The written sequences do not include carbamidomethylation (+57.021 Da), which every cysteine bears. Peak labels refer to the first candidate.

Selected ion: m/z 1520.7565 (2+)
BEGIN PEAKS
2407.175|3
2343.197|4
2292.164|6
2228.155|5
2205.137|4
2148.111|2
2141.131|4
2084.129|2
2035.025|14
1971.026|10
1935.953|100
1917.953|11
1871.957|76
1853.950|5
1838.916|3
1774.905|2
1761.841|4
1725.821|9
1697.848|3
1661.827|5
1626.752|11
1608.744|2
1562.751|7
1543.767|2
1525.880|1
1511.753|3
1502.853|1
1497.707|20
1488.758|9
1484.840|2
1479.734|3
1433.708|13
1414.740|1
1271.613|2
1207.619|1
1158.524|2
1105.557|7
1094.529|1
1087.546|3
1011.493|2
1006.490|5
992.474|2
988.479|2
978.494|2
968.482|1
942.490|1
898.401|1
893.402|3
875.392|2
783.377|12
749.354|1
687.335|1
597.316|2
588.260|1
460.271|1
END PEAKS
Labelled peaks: y(5) at 597.32, b(7) at 749.35, y(7) at 783.38, b(9)-H2O at 875.39, b(9) at 893.40, y(8) at 898.40, y(17)^2 at 968.48, a(10) at 978.49, b(10)-H2O at 988.48, b(10) at 1006.49, y(9) at 1011.49, b(11)-H2O at 1087.55, y(10)-CH4SO at 1094.53, b(11) at 1105.56, y(10) at 1158.52, y(11)-CH4SO at 1207.62, y(11) at 1271.61, b(27)^2 at 1433.71, precursor-CH4SO^2 at 1488.76, y(13) at 1497.71, precursor-H2O^2 at 1511.75, y(14)-CH4SO at 1562.75, y(14)-H2O at 1608.74, y(14) at 1626.75, y(15)-CH4SO at 1661.83, y(15) at 1725.82, y(16)-CH4SO at 1774.91, y(16) at 1838.92, y(17)-CH4SO at 1871.96, y(17)-H2O at 1917.95, y(17) at 1935.95, y(18)-CH4SO at 1971.03, y(18) at 2035.03, y(20)-CH4SO at 2141.13, y(19) at 2148.11, y(20) at 2205.14, y(21)-CH4SO at 2228.16, y(21) at 2292.16, y(22)-CH4SO at 2343.20, y(22) at 2407.18
Sequence: YAAISQDSGLVPIVEPEIM(ox)LDGEHGIDR
Confidence: almost certain
Elemental formula: C132H210N34O46S
Calculated monoisotopic mass: 3039.4859 Da
Mass error: +4.1 ppm
Cleavages seen: 17 of 27
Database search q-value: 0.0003

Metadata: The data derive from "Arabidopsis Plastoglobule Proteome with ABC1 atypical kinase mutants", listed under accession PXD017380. Species sampled: Arabidopsis thaliana. Sample conditions: strain: Col-0; time: 2.5 weeks growth; medium: soil, 16 hour photoperiod. Proteolysis was carried out with trypsin. Note that the instrument was Q Exactive.